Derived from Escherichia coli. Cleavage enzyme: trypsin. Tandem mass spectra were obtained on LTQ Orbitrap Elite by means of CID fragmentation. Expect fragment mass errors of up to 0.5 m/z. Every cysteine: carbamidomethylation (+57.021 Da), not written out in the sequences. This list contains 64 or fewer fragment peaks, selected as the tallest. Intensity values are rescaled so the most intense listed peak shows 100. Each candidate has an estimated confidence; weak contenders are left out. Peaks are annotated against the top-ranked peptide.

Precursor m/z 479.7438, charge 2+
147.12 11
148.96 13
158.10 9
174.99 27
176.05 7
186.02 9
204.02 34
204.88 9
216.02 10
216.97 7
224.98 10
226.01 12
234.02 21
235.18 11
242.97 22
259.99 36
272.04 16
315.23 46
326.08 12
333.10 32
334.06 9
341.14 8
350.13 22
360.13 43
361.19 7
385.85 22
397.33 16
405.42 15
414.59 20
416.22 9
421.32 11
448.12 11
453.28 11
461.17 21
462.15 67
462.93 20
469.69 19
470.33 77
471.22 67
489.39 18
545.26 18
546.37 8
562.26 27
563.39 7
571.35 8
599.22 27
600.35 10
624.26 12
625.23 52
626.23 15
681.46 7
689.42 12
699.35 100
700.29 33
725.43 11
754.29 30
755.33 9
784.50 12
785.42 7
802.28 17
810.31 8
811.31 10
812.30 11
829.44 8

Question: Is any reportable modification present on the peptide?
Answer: No reportable modification.

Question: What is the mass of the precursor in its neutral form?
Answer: Result 957.473 Da; calc: (m/z − 1.00728) × 2.

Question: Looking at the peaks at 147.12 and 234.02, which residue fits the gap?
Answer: The two peaks differ by 86.90; this matches serine (S), residue mass 87.03.

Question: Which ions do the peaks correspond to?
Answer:
147.12  y1 +K
234.02  y2 +S
448.12  y4 +TL
562.26  y5 +N
699.35  y6 +H
350.13  y6++
259.99  b2 +MQ
725.43  b6
812.30  b7 +S
545.26  y5-NH3
681.46  y6-H2O
810.31  y7-NH3
242.97  b2-NH3
470.33  parent-H2O++
546.37  y5-NH3 isotope
563.39  y5 isotope
700.29  y6 isotope

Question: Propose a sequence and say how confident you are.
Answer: MQHNTLSK
ID confidence: 99%